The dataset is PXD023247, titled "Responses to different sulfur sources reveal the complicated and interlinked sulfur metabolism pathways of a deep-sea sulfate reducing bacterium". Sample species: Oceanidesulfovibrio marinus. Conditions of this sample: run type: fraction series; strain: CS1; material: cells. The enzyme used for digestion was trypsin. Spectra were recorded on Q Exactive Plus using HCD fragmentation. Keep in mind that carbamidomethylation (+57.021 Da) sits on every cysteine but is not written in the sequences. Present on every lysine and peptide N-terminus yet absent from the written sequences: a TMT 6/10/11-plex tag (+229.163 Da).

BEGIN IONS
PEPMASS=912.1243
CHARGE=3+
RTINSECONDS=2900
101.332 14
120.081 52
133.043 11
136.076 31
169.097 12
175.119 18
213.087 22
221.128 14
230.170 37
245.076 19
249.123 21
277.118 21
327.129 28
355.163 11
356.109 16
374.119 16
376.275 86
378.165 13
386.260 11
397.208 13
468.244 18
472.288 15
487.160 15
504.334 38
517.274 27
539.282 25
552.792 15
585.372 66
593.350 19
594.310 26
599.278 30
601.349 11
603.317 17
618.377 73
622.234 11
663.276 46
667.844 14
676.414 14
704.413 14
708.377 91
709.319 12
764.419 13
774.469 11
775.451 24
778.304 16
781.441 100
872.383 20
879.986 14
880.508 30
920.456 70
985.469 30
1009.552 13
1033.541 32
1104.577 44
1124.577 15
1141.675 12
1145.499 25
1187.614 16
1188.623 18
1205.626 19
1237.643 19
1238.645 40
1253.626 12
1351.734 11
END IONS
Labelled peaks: 120.081 [immonium F] | 136.076 [immonium Y] | 213.087 [int DP] | 221.128 [int TF-CO] | 230.170 [tag ion] | 245.076 [int ED] | 249.123 [int TF] | 277.118 [int FE] | 356.109 [int EED-H2O] | 374.119 [int EED] | 376.275 [y1] | 378.165 [int TFE] | 397.208 [int PDLA] | 504.334 [y2] | 593.350 [b3] | 601.349 [y3-NH3] | 618.377 [y3] | 708.377 [b4] | 764.419 [y4-NH3] | 781.441 [y4] | 880.508 [y5] | 920.456 [b6] | 1009.552 [y6] | 1033.541 [b7] | 1104.577 [b8] | 1124.577 [y7] | 1187.614 [b9-H2O] | 1188.623 [b9-H2O isotope] | 1205.626 [b9] | 1253.626 [y8]
Leading candidate: SLYDPDLATFEEDEVYNQK
Match confidence: 0.99
Precursor error: +3.1 ppm
Explained intensity: 58%
Bonds covered: 14 of 18
Protein match: Argininosuccinate synthase (argG, A0A6P1ZFM9)
Position in protein: 360-378
Peptide ends: one end was not made by the enzyme
Order not shown by the fragments: S1-Y3, P5-D6, F10-E11